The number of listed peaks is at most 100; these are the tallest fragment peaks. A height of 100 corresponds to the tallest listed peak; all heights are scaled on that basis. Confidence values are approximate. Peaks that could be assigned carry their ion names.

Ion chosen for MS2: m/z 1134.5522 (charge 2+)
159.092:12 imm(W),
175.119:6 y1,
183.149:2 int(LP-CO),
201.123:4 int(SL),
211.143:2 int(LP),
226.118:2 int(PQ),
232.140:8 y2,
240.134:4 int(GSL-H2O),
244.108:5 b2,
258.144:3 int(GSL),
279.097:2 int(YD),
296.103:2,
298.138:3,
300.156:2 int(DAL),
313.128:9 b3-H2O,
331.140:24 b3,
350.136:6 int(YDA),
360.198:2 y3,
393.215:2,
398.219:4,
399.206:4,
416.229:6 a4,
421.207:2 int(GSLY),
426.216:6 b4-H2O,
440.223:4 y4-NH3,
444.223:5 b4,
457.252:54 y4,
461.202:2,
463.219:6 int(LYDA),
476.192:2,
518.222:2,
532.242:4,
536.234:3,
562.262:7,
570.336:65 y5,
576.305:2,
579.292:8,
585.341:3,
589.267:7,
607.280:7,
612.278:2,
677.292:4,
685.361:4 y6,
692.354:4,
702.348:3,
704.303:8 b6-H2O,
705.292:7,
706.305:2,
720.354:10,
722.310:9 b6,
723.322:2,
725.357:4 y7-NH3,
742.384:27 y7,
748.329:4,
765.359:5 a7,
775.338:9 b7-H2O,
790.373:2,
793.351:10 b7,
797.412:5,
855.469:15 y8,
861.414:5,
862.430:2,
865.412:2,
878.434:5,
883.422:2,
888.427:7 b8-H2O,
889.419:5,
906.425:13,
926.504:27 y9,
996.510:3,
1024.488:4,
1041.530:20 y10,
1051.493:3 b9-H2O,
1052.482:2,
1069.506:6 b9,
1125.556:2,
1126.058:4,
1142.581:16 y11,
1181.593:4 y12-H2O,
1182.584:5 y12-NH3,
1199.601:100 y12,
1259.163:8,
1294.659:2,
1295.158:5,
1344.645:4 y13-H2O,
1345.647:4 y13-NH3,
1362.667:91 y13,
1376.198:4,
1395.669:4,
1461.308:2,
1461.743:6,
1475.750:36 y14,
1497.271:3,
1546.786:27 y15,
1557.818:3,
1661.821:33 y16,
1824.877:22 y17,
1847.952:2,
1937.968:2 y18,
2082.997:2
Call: WGSLYDALYGTDALGDLPQGR (confidence 98%)
Chemical formula: C102H150N26O33
Intensity explained: 79%
Backbone bonds with an ion: 19 of 20
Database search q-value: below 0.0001
Taxon: Paracoccus denitrificans
Precursor neutral mass: 2267.090 Da
Order not shown by the fragments: W1-G2

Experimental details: The sample analysed here came from Paracoccus denitrificans SD1. The study asks which enzymes let Paracoccus denitrificans grow on the PET monomer ethylene glycol. Label-free whole-cell proteomics compared cells grown on ethylene glycol with cells grown on glyoxylate, and also profiled laboratory-evolved strains grown on ethylene glycol. Recorded for this sample: material: cells. Peptides were generated by digestion with trypsin. Instrument: Orbitrap Exploris 480, HCD.